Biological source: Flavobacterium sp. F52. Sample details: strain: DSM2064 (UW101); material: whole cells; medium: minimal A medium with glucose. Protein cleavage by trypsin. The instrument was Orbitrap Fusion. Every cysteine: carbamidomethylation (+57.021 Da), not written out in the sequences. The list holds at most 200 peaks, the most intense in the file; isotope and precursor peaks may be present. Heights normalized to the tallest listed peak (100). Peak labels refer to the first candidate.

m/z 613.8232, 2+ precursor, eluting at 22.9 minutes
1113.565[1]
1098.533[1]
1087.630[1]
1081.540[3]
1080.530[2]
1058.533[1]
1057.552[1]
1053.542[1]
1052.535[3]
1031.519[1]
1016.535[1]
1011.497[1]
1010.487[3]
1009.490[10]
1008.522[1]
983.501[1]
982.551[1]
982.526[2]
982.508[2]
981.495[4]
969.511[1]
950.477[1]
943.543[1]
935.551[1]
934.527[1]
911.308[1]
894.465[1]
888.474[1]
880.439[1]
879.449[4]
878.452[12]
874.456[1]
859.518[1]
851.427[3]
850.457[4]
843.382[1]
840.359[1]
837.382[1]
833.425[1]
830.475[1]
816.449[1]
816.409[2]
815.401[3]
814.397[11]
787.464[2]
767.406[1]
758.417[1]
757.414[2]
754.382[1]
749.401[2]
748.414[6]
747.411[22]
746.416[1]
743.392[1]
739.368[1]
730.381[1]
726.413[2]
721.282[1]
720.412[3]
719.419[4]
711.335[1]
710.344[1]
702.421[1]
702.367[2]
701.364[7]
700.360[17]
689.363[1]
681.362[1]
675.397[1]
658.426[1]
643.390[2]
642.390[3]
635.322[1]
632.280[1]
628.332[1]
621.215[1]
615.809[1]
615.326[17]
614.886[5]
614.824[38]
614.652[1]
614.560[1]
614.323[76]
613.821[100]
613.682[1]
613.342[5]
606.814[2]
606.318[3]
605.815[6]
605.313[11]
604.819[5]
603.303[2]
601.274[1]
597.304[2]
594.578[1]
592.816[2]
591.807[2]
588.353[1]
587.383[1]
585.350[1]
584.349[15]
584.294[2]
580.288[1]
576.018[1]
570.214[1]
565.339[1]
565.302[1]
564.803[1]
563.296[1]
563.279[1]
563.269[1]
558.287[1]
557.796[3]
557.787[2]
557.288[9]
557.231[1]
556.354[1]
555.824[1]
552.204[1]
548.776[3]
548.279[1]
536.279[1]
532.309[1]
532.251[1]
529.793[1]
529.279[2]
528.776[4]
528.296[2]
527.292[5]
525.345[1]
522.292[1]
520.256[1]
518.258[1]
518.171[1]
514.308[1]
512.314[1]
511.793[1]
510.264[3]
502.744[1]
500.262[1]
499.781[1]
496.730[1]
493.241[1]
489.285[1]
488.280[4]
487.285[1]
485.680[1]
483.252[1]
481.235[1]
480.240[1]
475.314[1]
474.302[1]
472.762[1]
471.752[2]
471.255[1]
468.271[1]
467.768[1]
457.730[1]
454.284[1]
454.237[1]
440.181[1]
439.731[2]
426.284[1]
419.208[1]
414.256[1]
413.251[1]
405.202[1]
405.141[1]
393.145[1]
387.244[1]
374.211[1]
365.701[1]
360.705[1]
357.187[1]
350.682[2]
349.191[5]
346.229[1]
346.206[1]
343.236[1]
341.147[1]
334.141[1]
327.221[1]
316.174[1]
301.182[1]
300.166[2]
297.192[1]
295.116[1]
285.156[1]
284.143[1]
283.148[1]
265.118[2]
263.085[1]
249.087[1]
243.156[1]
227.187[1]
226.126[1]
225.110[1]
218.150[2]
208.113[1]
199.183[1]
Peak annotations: {"218.150": "y2", "349.191": "y3", "365.701": "b6-NH3 2+", "374.211": "b6 2+", "439.731": "b7 2+", "496.730": "b8-NH3 2+", "532.251": "b9-NH3 2+", "556.354": "a5", "584.349": "b5", "585.350": "b5 isotope", "604.819": "precursor-H2O 2+", "605.313": "precursor-NH3 2+", "605.815": "precursor-NH3 2+ isotope", "606.318": "precursor-NH3 2+ 2nd isotope", "606.814": "precursor-NH3 2+ 3rd isotope", "613.821": "precursor 2+", "614.323": "precursor 2+ isotope", "614.824": "precursor 2+ 2nd isotope", "615.326": "precursor 2+ 3rd isotope", "719.419": "a6", "730.381": "b6-NH3", "747.411": "b6", "748.414": "b6 isotope", "850.457": "a7", "878.452": "b7", "879.449": "b7 isotope", "981.495": "a8", "1009.490": "b8", "1010.487": "b8 isotope", "1011.497": "b8 2nd isotope", "1052.535": "y9-H2O", "1053.542": "y9-H2O isotope", "1080.530": "b9"}
Rank 1: RITVNYMMAK
ID confidence: 0.90
Theoretical neutral mass: 1225.6311 Da; Error: +0.6 ppm; Intensity explained: 60%; Backbone bonds with an ion: 5 of 9; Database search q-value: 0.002; Residues the ladder does not order: R1-N5